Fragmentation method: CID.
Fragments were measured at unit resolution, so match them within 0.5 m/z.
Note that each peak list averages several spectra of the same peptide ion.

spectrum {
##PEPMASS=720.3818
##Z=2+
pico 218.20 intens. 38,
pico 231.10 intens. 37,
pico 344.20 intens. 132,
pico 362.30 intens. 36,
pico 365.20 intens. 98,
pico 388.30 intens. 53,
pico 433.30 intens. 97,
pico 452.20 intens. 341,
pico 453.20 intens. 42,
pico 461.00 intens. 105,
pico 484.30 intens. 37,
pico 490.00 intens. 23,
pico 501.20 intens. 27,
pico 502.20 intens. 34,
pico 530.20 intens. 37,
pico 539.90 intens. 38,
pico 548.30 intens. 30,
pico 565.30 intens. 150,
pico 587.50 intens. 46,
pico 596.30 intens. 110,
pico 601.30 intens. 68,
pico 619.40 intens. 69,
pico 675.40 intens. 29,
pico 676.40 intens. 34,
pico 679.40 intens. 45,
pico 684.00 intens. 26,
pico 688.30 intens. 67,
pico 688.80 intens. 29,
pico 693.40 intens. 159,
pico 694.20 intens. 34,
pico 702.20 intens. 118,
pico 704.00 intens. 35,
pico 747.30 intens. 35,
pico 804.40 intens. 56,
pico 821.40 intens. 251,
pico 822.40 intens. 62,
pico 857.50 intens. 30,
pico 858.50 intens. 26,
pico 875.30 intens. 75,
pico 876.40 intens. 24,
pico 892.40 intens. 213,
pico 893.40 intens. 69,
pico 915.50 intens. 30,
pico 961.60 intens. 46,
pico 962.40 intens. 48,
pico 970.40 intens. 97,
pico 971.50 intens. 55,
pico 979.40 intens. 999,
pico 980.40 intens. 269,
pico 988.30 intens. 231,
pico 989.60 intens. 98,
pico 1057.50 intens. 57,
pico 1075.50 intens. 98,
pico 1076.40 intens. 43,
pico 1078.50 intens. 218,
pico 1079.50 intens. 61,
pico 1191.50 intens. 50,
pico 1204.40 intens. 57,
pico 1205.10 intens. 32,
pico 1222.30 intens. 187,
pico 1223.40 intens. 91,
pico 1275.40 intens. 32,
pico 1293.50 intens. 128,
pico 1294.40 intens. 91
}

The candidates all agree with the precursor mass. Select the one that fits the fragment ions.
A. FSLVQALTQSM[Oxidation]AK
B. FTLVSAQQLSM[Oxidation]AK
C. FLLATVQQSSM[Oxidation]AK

It is B, FTLVSAQQLSM[Oxidation]AK.

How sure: firm
Assigned peaks: 979.40: y9 | 452.20: y4 | 980.40: y9 M+1 | 821.40: y7 | 988.30: b9 | 1078.50: y10 | 892.40: y8 | 693.40: y6 | 565.30: y5 | 344.20: b3-H2O | 1293.50: b12 | 596.30: y11++ | 461.00: b4 | 365.20: y3 | 1075.50: b10 | 433.30: a4 | 970.40: b9-H2O | 1294.40: b12 M+1 | 893.40: y8 M+1 | 619.40: b6 | 601.30: b6-H2O | 822.40: y7 M+1 | 1079.50: y10 M+1 | 1057.50: b10-H2O | 804.40: y7-NH3 | 1191.50: y11 | 962.40: y9-NH3 | 1076.40: b10 M+1 | 453.20: y4 M+1 | 218.20: y2 | 539.90: y10++ | 231.10: b2-H2O | 530.20: b5-H2O | 362.30: b3 | 747.30: b7 | 676.40: y6-NH3 | 857.50: b8-H2O | 675.40: y6-H2O